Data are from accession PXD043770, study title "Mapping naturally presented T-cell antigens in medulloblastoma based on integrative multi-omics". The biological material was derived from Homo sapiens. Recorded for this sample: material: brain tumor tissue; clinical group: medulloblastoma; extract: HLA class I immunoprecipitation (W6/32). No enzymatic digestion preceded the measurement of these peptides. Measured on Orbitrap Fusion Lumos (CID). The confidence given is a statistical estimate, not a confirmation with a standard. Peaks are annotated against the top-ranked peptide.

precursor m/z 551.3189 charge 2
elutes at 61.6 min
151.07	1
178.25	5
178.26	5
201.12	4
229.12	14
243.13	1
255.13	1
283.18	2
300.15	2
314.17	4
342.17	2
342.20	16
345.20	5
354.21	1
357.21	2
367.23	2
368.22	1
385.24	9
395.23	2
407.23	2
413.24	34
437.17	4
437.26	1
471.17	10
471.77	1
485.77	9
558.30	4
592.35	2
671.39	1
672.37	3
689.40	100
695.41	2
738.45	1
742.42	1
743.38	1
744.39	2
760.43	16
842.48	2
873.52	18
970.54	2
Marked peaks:
a2	201.12
b2	229.12
y2-NH3	243.13
PGK internal	283.18
ELA internal	314.17
b3	342.20
y6(2+)	345.20
APGK internal	354.21
a4	385.24
b4-H2O	395.23
y3	407.23
b4	413.24
y8(2+)	437.26
b9(2+)	485.77
PGKFQ internal	558.30
y5	592.35
y6-NH3	672.37
y6	689.40
b7	695.41
y7	760.43
b8	842.48
y8	873.52
b9	970.54
Hits:
#1 VELAPGKFQL	0.99
Modifications: none; Molecular formula: C52H84N12O14; Calculated mass: 1100.6230 Da; Error: +0.2 ppm; Intensity explained: 85%; Bond coverage: 7 of 9; Taxon: Homo sapiens; Precursor neutral mass: 1100.623 Da; Residues whose order the peaks leave open: V1-E2, G6-K7